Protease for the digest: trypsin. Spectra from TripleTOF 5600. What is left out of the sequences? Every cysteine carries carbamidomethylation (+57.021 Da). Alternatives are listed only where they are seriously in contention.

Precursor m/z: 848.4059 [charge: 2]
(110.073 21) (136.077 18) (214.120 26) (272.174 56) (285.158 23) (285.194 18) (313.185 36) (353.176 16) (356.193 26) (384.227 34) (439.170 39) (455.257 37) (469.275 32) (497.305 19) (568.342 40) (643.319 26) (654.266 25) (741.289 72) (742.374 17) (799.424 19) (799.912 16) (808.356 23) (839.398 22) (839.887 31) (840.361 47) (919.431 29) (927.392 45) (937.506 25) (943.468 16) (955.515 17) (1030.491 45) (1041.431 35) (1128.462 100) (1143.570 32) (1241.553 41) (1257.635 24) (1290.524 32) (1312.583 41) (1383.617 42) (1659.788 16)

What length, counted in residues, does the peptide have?
A total of 17 residues.

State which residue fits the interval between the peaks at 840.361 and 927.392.
They sit 87.031 apart, and that matches serine (S) (residue mass 87.032).

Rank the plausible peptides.
1. AAAVAALSNSVSSQS(ph)PR (0.95)

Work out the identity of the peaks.
* 214.120 = b3
* 272.174 = y2
* 313.185 = b4
* 384.227 = b5
* 439.170 = y3
* 455.257 = b6
* 568.342 = b7
* 643.319 = y6-H3PO4
* 654.266 = y5
* 741.289 = y6
* 742.374 = y7-H3PO4
* 799.424 = parent-H3PO4(2+)
* 839.398 = parent-H2O(2+)
* 839.887 = parent-NH3(2+)
* 840.361 = y7
* 927.392 = y8
* 937.506 = b11-H2O
* 943.468 = y9-H3PO4
* 955.515 = b11
* 1030.491 = y10-H3PO4
* 1041.431 = y9
* 1128.462 = y10
* 1143.570 = y11-H3PO4
* 1241.553 = y11
* 1257.635 = b14
* 1312.583 = y12
* 1383.617 = y13

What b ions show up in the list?
b3, b4, b5, b6, b7, b11 and b14.

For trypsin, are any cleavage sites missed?
None.

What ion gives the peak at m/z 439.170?
The ion at m/z 439.170 is y3, corresponding to the last 3 residues (SPR), charge 1+.